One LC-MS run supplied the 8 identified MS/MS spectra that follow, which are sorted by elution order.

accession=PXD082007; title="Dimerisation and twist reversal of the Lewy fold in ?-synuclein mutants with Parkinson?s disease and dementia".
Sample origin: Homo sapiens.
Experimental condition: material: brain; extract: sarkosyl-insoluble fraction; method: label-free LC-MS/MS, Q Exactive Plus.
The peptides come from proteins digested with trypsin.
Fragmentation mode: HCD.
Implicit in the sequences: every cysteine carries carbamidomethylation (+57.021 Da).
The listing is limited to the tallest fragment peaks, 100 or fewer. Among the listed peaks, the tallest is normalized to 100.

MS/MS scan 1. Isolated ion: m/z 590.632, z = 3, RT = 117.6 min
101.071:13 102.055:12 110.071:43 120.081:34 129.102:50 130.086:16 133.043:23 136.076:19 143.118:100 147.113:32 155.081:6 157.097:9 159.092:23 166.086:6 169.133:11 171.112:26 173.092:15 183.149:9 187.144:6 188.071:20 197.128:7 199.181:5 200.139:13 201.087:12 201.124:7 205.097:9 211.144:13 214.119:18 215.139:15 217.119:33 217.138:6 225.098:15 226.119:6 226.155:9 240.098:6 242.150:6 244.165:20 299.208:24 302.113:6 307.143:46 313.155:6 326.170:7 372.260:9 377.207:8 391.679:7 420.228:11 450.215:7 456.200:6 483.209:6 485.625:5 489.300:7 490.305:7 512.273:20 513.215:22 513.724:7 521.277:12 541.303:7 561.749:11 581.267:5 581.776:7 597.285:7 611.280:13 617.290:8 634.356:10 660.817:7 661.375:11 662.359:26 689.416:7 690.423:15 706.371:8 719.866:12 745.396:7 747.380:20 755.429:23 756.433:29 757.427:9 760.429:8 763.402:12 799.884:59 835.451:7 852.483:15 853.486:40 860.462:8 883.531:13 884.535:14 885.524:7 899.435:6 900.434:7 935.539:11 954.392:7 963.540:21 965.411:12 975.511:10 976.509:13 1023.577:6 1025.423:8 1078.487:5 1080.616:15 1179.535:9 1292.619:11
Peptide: AVCDYRQIEITICK selected as M+1 (prob. 0.99)
Modified residues: only the fixed ones
Calculated monoisotopic mass: 1767.8648 Da
Bonds covered: 9 of 13
Neutral mass: 1768.874 Da (M+1 peak)
Peak annotations:
a2: 143.118
y12^2+: 799.884
y1-H2O: 129.102
y2: 307.143
y1: 147.113
y10^2+: 662.359
b2: 171.112
immonium C(cam): 133.043
immonium Y: 136.076
y1-NH3: 130.086
immonium Q: 101.071
y4: 521.277
immonium E: 102.055
y11^2+: 719.866
y6: 763.402
y3: 420.228
y5: 634.356
y6-H2O: 745.396

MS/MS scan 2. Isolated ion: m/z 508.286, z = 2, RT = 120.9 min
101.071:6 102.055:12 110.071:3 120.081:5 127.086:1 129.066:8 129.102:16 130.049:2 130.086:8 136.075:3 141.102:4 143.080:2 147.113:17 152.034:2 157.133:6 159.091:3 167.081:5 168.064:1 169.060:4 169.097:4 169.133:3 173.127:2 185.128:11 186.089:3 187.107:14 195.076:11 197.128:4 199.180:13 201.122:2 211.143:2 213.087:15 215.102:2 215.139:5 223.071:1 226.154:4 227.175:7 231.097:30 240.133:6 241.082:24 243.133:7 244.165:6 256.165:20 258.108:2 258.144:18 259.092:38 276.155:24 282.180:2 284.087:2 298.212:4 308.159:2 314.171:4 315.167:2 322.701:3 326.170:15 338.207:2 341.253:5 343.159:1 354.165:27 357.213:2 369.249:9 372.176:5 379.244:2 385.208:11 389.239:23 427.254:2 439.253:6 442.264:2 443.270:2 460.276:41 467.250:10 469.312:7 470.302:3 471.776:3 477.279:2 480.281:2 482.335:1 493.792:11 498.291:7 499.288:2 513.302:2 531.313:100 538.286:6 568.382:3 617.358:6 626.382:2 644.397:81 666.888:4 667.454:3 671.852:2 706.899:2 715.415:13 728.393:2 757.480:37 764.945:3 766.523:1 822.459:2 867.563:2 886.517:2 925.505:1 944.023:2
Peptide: EELLGDVLK (prob. 0.99)
Modified residues: none
Calculated monoisotopic mass: 1014.5597 Da
Bonds covered: 5 of 8
Neutral mass: 1014.557 Da
Peak annotations:
y5: 531.313
y6: 644.397
b2: 259.092
y7: 757.480
a2: 231.097
b3-H2O: 354.165
b2-H2O: 241.082
y1: 147.113
y1-H2O: 129.102
int. DV-CO: 187.107
int. LL-CO: 199.180
a1: 102.055
int. LGDV: 385.208
b4-H2O: 467.250
y1-NH3: 130.086
int. EL: 243.133
int. LL: 227.175
y3-H2O: 341.253
int. EL-CO: 215.139
b3: 372.176
y6^2+: 322.701
y8: 886.517
y5-H2O: 513.302
y6-H2O: 626.382
int. DV: 215.102
y7^2+: 379.244

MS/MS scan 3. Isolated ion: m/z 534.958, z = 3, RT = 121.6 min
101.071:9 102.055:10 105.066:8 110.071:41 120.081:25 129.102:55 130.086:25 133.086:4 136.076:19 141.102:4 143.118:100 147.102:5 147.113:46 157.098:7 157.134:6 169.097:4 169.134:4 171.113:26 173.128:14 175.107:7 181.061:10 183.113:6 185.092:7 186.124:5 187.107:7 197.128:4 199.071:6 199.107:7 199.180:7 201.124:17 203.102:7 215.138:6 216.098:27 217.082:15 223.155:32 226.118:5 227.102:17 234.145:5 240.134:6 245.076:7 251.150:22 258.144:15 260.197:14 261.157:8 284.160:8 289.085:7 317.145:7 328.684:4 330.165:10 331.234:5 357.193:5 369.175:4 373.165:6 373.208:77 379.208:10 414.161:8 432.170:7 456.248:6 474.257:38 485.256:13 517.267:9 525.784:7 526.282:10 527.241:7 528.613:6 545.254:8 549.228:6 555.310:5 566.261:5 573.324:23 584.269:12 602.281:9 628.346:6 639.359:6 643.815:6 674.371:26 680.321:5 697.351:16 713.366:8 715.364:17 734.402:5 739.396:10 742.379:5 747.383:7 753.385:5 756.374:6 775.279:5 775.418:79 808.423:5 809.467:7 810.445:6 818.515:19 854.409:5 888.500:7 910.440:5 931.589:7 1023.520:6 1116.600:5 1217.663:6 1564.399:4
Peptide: GISQTN(deam)LITTVTPEK (prob. 0.95)
Modified residues: deamidation on N6
Calculated monoisotopic mass: 1601.8512 Da
Bonds covered: 12 of 14
Neutral mass: 1601.852 Da
Peak annotations:
a2: 143.118
y7: 775.418
y3: 373.208
y1-H2O: 129.102
y1: 147.113
y4: 474.257
int. SQ: 216.098
b2: 171.113
y6: 674.371
y1-NH3: 130.086
y5: 573.324
int. IS: 201.124
b7: 715.364
int. PE: 227.102
b7-H2O: 697.351
b3: 258.144
int. TN(deam): 217.082
int. IS-CO: 173.128
b6-H2O: 584.269
int. TN(deam)L: 330.165
immonium E: 102.055
y7-H2O^2+: 379.208
b6: 602.281
immonium Q: 101.071
int. TT-CO: 175.107
int. TT-H2O: 185.092
y8: 888.500
int. SQTN(deam): 432.170
int. SQT: 317.145
int. TT: 203.102
y3^2+: 187.107
int. TP: 199.107
int. IT: 215.138
b8-H2O: 810.445
int. TN(deam)-H2O: 199.071
b3-H2O: 240.134
int. IS-H2O: 183.113
y4-H2O: 456.248
y11: 1217.663
y5-H2O: 555.310
y10: 1116.600
b4-NH3: 369.175
y6-H2O^2+: 328.684
int. IT-H2O: 197.128

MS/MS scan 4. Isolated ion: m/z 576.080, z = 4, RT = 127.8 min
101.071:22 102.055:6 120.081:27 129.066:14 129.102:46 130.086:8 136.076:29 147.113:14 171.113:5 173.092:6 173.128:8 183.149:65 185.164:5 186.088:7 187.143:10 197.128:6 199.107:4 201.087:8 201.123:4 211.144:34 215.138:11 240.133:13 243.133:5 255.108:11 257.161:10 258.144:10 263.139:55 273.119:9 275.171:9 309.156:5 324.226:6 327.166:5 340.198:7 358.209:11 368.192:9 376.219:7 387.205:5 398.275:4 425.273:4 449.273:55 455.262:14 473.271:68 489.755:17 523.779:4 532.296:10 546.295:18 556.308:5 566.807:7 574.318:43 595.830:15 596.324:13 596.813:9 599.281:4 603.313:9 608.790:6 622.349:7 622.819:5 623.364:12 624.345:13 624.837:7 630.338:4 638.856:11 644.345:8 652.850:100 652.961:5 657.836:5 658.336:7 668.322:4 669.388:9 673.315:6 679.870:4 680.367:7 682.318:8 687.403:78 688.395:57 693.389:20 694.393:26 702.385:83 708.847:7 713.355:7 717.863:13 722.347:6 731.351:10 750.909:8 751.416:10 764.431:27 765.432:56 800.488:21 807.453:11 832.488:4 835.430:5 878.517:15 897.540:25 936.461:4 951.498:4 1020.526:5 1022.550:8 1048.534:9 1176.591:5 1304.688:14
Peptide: KQVSYRTDIVGGVPIITPTQK selected as M+1 (prob. 0.99)
Modified residues: none
Calculated monoisotopic mass: 2299.2900 Da
Bonds covered: 14 of 20
Neutral mass: 2300.291 Da (M+1 peak)
Peak annotations:
b12^2+: 652.850
b13^2+: 702.385
y6: 687.403
y4: 473.271
int. PI-CO: 183.149
y8^2+: 449.273
y1-H2O: 129.102
y5: 574.318
int. PI: 211.144
immonium Y: 136.076
b2-H2O^2+: 120.081
y8: 897.540
immonium Q: 101.071
y7: 800.488
b9^2+: 546.295
b8^2+: 489.755
b10^2+: 595.830
y1: 147.113
b12: 1304.688
y4-H2O: 455.262
b11^2+: 624.345
b2-NH3: 240.133
int. IT: 215.138
b15^2+: 807.453
y3-H2O: 358.209
b14^2+ isotope: 751.416
y2-NH3: 258.144
int. IT-CO: 187.143
b2: 257.161
y2: 275.171
y6-H2O: 669.388
b14^2+: 750.909
y1-NH3: 130.086
y3: 376.219
int. PII: 324.226
int. VP: 197.128
int. PTQ-H2O: 309.156
int. TP-CO: 171.113
y5-H2O: 556.308
int. PTQ: 327.166
int. PIIT: 425.273
int. TP: 199.107

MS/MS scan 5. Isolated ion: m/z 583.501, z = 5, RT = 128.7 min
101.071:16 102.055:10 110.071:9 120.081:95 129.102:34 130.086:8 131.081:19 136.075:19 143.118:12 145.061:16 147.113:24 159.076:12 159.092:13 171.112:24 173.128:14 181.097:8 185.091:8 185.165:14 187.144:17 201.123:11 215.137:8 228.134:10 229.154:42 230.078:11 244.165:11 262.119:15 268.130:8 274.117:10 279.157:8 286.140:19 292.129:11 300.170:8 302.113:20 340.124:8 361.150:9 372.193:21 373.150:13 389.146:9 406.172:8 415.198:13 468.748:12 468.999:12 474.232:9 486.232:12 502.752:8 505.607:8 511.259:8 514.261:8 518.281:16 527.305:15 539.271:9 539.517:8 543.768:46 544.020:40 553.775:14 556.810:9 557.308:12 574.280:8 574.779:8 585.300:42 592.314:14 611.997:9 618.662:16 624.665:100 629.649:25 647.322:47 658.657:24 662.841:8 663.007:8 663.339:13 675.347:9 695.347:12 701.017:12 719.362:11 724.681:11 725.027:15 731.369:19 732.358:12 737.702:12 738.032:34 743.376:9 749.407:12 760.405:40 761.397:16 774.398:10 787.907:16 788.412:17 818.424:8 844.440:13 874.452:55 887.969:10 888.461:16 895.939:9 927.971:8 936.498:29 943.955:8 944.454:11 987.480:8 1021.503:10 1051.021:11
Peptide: VADWLVQNDPSLLHRVGPGDDRHSTK selected as M+1 (prob. 0.98)
Modified residues: none
Calculated monoisotopic mass: 2911.4689 Da
Bonds covered: 13 of 25
Neutral mass: 2912.469 Da (M+1 peak)
Peak annotations:
y17^3+: 624.665
b5: 585.300
y1-H2O: 129.102
y17^2+: 936.498
b2: 171.112
y1: 147.113
y6^2+: 372.193
y13^2+: 731.369
b3: 286.140
y14^2+ isotope: 788.412
y14^2+: 787.907
immonium Q: 101.071
y16^3+: 592.314
y15^2+: 844.440
y18^3+ isotope: 663.339
int. DWL: 415.198
y3-H2O^2+: 159.092
int. ADW: 373.150
a5: 557.308
y19^3+: 701.017
a2: 143.118
int. ADWL: 486.232
y19^2+: 1051.021
y16^2+: 887.969
y6: 743.376
immonium H: 110.071
b3-H2O: 268.130
int. DWLV: 514.261
y17-NH3^2+: 927.971
y12^2+: 662.841
y1-NH3: 130.086
y18^3+: 663.007

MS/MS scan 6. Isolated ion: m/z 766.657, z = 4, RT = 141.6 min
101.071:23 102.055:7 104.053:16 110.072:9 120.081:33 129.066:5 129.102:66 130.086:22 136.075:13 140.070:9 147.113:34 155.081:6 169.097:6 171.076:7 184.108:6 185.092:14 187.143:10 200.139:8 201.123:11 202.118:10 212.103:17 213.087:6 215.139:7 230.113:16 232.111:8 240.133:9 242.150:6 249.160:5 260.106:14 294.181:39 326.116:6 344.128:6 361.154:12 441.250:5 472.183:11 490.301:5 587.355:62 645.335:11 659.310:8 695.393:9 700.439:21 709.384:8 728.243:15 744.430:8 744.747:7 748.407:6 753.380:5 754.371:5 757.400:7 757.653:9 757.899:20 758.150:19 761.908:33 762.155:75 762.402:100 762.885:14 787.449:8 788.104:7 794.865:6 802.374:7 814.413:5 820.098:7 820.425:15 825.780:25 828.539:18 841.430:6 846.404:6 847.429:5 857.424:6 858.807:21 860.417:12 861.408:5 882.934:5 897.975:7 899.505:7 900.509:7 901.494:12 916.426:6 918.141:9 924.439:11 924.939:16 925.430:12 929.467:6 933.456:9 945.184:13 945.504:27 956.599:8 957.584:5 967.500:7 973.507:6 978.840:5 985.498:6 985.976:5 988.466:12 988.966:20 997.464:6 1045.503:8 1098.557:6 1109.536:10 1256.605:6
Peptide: QTMQVDEHARPQTTLEQLQKLPPVFK selected as M+1 (prob. 0.98)
Modified residues: none
Calculated monoisotopic mass: 3061.6019 Da
Bonds covered: 16 of 25
Neutral mass: 3062.599 Da (M+1 peak)
Peak annotations:
prec-NH3^4+ isotope: 762.402
prec-NH3^4+: 762.155
y1-H2O: 129.102
y5: 587.355
y2: 294.181
y1: 147.113
immonium F: 120.081
prec-H2O^4+: 761.908
y21^3+: 825.780
a1: 101.071
y1-NH3: 130.086
y22^3+: 858.807
y6: 700.439
b17-NH3^2+: 988.966
y7: 828.539
b2-H2O: 212.103
b2: 230.113
immonium M: 104.053
b16-NH3^2+: 924.939
int. MQ: 260.106
y24^3+: 945.184
y23^3+: 901.494
b3: 361.154
b15-NH3^2+: 860.417
b17-H2O^2+: 988.466
b16-H2O^2+: 924.439
b4-NH3: 472.183
int. TL-CO: 187.143
a2: 202.118
b19-NH3^2+: 1109.536
immonium H: 110.072
b16^2+: 933.456
y8: 956.599
b18-NH3^2+: 1045.503
int. MQ-CO: 232.111
y20^3+: 787.449
y19^3+: 744.430
immonium E: 102.055
int. TL: 215.139
int. QL: 242.150
b17^2+: 997.464
b2-NH3: 213.087
b3-NH3: 344.128
y25^3+: 978.840
y4: 490.301
int. PPVF: 441.250

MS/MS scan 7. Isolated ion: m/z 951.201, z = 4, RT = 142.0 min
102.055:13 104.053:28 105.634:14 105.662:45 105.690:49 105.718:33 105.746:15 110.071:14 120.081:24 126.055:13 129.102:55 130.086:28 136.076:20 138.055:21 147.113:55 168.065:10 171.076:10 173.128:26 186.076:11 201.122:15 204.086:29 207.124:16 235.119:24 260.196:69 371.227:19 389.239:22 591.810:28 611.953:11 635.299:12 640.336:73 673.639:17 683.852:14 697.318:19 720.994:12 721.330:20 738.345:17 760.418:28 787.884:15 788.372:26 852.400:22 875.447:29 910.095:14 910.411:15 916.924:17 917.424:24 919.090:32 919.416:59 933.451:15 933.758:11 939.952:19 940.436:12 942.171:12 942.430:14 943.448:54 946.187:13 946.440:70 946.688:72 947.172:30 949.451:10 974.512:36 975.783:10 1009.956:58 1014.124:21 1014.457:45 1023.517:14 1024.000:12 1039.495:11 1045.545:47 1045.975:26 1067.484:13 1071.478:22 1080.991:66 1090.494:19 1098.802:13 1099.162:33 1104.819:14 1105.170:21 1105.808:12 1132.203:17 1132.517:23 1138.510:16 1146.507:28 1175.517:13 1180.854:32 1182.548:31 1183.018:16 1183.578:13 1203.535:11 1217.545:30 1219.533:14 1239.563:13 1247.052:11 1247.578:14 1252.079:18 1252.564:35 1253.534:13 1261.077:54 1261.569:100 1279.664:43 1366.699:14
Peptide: RSRCFGFVTYSNVEEADAAMAASPHAVDGNTVELK selected as M+2 (prob. 0.99)
Modified residues: only the fixed ones
Calculated monoisotopic mass: 3798.7730 Da
Bonds covered: 20 of 34
Neutral mass: 3800.775 Da (M+2 peak)
Peak annotations:
b23^2+ isotope: 1261.569
y12^2+: 640.336
prec-NH3^4+ isotope: 946.688
prec-NH3^4+: 946.440
y2: 260.196
b19^2+: 1080.991
b25^3+ isotope: 919.416
b17^2+: 1009.956
y1-H2O: 129.102
y1: 147.113
b23^2+: 1261.077
y10: 1045.545
b28^3+ isotope: 1014.457
y12: 1279.664
y9: 974.512
b23-NH3^2+: 1252.564
b33^3+: 1180.854
b25^3+: 919.090
b22^2+: 1217.545
y8: 875.447
y11^2+: 591.810
immonium M: 104.053
y7: 760.418
y1-NH3: 130.086
b20^2+: 1146.507
int. VT-CO: 173.128
immonium F: 120.081
int. PH: 235.119
b15^2+ isotope: 917.424
b14^2+: 852.400
y3: 389.239
b28^3+: 1014.124
b19^3+ isotope: 721.330
immonium Y: 136.076
y19-H2O^2+: 939.952
y3-H2O: 371.227
b18^3+: 697.318
b15^2+: 916.924
b17^3+: 673.639
b12^2+: 738.345
int. PH-CO: 207.124
b13^2+: 787.884
int. VT: 201.122
y13^2+: 683.852
immonium H: 110.071
b31^3+: 1104.819
y13: 1366.699
prec-H2O^4+: 946.187
immonium E: 102.055
b16^3+: 635.299
b19^3+: 720.994
y19-NH3^2+: 940.436
b27^3+: 975.783

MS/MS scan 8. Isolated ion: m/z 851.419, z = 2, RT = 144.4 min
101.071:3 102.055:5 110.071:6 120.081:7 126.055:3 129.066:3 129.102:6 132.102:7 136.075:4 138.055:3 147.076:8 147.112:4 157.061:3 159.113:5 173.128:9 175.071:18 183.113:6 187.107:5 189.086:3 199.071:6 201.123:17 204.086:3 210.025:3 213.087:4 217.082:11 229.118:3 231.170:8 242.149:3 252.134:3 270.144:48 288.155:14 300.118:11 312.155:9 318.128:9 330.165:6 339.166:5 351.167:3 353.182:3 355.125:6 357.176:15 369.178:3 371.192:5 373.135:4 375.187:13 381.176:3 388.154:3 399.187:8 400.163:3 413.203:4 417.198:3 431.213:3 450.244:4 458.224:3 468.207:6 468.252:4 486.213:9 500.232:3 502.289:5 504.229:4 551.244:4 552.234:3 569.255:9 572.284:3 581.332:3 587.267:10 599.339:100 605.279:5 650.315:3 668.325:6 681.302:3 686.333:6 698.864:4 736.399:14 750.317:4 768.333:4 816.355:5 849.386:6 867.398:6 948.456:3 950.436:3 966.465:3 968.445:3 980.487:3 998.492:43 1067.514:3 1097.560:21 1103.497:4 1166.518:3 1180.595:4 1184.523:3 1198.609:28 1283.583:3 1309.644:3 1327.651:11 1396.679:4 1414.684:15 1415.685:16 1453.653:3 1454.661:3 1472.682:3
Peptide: SSLSETVFDHPPSSVI (prob. 0.99)
Modified residues: none
Calculated monoisotopic mass: 1700.8257 Da
Bonds covered: 11 of 15
Neutral mass: 1700.823 Da
Peak annotations:
y6: 599.339
b3-H2O: 270.144
y9: 998.492
y11: 1198.609
y10: 1097.560
b2: 175.071
int. SL: 201.123
y13 isotope: 1415.685
y13: 1414.684
b4-H2O: 357.176
b3: 288.155
y7: 736.399
b4: 375.187
y12: 1327.651
int. SET-H2O: 300.118
int. SE: 217.082
b6-H2O: 587.267
int. LSE-H2O: 312.155
int. SL-CO: 173.128
int. SET: 318.128
y2: 231.170
a2: 147.076
y1: 132.102
immonium F: 120.081
immonium H: 110.071
int. SL-H2O: 183.113
b7-H2O: 686.333
int. LSE: 330.165
int. SE-H2O: 199.071
immonium E: 102.055
b6: 605.279
y5: 502.289
int. SV: 187.107
int. PSSV: 371.192
int. SV-CO: 159.113
y13-H2O: 1396.679
b5: 504.229
b10: 1103.497
y11-H2O: 1180.595
b14-H2O isotope: 1454.661
int. FDH: 400.163
y9-H2O: 980.487
y12-H2O: 1309.644
int. PPSS: 369.178
b14-H2O: 1453.653
int. SLSE: 417.198
y6-H2O: 581.332
int. LSET: 431.213
b2-H2O: 157.061
int. SE-CO: 189.086